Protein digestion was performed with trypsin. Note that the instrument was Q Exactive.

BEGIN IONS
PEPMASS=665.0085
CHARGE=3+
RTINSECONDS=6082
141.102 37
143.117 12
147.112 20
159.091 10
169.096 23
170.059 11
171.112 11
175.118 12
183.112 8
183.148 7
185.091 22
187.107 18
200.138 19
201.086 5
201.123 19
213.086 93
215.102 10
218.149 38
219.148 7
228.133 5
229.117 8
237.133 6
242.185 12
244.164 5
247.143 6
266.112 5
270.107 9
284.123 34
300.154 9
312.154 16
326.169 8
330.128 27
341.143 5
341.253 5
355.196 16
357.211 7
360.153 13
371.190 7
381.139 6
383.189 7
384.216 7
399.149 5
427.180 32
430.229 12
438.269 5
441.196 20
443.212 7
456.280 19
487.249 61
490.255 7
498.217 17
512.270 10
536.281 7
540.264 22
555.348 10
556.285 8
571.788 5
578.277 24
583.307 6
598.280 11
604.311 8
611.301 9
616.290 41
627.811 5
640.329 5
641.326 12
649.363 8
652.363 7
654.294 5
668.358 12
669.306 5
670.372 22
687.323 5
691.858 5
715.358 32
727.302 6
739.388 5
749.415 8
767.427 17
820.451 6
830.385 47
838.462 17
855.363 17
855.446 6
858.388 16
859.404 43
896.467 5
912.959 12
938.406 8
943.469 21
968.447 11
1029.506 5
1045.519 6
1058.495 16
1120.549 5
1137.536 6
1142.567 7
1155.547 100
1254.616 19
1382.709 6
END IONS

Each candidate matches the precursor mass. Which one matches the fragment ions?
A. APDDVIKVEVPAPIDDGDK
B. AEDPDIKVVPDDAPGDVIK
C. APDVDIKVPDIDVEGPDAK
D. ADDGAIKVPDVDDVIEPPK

C: APDVDIKVPDIDVEGPDAK.

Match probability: 99%
Annotation: 141.102 -> a2 | 147.112 -> y1 | 169.096 -> b2 | 185.091 -> internal-PD-CO | 187.107 -> internal-DV-CO | 200.138 -> y2-H2O | 201.123 -> y2-NH3 | 213.086 -> internal-PD | 215.102 -> internal-DV | 218.149 -> y2 | 229.117 -> internal-DI | 242.185 -> internal-IK | 266.112 -> b3-H2O | 270.107 -> internal-GPD | 284.123 -> b3 | 312.154 -> internal-PDV | 326.169 -> internal-PDI | 330.128 -> internal-DVD | 341.143 -> internal-GPDA | 341.253 -> internal-IKV | 355.196 -> a4 | 357.211 -> internal-DIK | 383.189 -> b4 | 399.149 -> internal-EGPD | 427.180 -> internal-PDVD | 430.229 -> y4 | 441.196 -> internal-PDID | 443.212 -> internal-DVDI | 456.280 -> internal-VDIK | 487.249 -> y5 | 498.217 -> b5 | 540.264 -> internal-PDVDI | 578.277 -> y11²⁺ | 583.307 -> a6 | 598.280 -> y6-H2O | 611.301 -> b6 | 616.290 -> y6 | 627.811 -> y12²⁺ | 641.326 -> y18³⁺ | 668.358 -> internal-PDVDIK | 669.306 -> internal-PDIDVE | 691.858 -> y13²⁺ | 715.358 -> y7 | 739.388 -> b7 | 820.451 -> b8-H2O | 830.385 -> y8 | 838.462 -> b8 | 855.446 -> y16²⁺ | 912.959 -> y17²⁺ | 943.469 -> y9 | 1058.495 -> y10 | 1137.536 -> y11-H2O | 1155.547 -> y11 | 1254.616 -> y12 | 1382.709 -> y13